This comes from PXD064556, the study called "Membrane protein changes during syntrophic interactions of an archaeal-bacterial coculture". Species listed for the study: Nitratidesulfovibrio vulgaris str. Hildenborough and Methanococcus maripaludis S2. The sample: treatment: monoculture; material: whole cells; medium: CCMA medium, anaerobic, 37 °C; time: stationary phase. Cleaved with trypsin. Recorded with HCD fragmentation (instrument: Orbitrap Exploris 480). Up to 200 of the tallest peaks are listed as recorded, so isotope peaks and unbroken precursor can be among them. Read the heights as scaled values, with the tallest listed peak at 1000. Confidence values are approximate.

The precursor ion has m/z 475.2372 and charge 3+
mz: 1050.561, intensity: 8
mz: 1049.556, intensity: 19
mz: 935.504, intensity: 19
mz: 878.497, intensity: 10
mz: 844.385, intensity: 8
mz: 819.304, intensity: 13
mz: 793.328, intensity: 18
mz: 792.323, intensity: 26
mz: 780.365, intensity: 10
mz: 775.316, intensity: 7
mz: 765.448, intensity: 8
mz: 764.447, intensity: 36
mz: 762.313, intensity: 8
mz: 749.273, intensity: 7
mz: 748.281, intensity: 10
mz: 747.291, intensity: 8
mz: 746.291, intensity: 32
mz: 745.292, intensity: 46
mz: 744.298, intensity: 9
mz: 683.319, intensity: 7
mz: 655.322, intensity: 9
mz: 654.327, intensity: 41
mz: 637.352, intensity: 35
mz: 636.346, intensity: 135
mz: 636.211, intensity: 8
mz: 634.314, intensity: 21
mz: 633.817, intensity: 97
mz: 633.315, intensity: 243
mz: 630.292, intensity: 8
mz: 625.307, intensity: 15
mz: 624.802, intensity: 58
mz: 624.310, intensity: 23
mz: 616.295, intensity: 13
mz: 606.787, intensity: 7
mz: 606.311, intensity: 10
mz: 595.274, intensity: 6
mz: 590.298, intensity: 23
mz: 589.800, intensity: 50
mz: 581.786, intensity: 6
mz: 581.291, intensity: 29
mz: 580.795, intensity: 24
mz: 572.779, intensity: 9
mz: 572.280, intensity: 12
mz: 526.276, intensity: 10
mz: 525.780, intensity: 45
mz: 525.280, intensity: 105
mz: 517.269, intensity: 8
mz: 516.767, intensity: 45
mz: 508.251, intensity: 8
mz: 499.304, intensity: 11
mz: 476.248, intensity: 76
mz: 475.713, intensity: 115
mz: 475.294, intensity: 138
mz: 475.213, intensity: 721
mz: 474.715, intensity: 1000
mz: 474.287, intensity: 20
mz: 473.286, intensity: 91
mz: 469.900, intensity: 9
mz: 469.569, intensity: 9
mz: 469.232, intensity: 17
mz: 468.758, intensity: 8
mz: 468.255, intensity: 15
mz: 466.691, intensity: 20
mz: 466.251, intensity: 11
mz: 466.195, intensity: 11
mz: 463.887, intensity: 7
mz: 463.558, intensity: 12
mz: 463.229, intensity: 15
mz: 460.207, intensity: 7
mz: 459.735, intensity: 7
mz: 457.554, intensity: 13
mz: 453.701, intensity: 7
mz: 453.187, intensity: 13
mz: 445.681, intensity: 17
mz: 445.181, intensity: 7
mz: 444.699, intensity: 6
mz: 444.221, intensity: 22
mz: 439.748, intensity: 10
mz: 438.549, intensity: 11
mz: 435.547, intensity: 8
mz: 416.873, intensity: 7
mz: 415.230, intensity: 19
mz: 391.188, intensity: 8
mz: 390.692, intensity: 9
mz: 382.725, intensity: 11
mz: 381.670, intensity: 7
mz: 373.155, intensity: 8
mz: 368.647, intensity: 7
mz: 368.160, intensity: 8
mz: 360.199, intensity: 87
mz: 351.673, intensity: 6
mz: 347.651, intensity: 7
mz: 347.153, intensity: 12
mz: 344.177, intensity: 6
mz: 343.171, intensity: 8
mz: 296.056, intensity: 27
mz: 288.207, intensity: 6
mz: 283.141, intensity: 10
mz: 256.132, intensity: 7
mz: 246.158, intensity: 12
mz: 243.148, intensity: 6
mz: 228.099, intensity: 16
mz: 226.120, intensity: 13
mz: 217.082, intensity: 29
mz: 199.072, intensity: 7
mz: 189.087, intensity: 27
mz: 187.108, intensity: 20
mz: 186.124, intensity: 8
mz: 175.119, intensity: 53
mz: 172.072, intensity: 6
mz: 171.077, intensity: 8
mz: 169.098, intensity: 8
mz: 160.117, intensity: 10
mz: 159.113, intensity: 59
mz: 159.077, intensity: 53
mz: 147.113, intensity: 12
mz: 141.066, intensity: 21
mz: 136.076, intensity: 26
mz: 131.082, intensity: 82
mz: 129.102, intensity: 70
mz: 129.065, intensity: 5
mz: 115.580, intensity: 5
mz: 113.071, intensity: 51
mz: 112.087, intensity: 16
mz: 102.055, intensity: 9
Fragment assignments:
m/z 175.119: y1
m/z 246.158: y2
m/z 360.199: y3
m/z 473.286: y4
m/z 636.346: y5
m/z 764.447: y6
m/z 382.725: y6++
m/z 878.497: y7
m/z 439.748: y7++
m/z 935.504: y8
m/z 468.255: y8++
m/z 1049.556: y9
m/z 525.280: y9++
m/z 589.800: y10++
m/z 633.315: y11++
m/z 159.077: b2
m/z 343.171: y3-NH3
m/z 516.767: y9-NH3++
m/z 580.795: y10-H2O++
m/z 581.291: y10-NH3++
m/z 624.310: y11-H2O++
m/z 624.802: y11-NH3++
m/z 141.066: b2-H2O
m/z 228.099: b3-H2O
m/z 616.295: b12-H2O++
m/z 131.082: a2
m/z 469.232: precursor-H2O+++
m/z 171.077: int. TS-H2O
m/z 172.072: int. NG
m/z 189.087: int. TS
m/z 199.072: int. SE-H2O
m/z 217.082: int. SE
m/z 463.229: int. GNKY
m/z 102.055: imm E
m/z 112.087: imm R-NH3
m/z 136.076: imm Y
m/z 468.758: y8++ isotope
m/z 469.569: precursor-H2O+++ isotope
m/z 469.900: precursor-H2O+++ 2nd isotope
m/z 474.287: y4 isotope
m/z 517.269: y9-NH3++ isotope
m/z 525.780: y9++ isotope
m/z 526.276: y9++ 2nd isotope
m/z 590.298: y10++ isotope
m/z 625.307: y11-NH3++ isotope
m/z 633.817: y11++ isotope
m/z 634.314: y11++ 2nd isotope
m/z 637.352: y5 isotope
m/z 765.448: y6 isotope
m/z 1050.561: y9 isotope
Sequence: GTSENGNKYINAR
Confidence: near certain, 99%
Mass error: +3.2 ppm
Intensity explained: 37%
Protein match: Conserved archaeal protein (MMP0141, Q6M0X7)
Protein's organism: Methanococcus maripaludis
Stretches of unproven order: G1-T2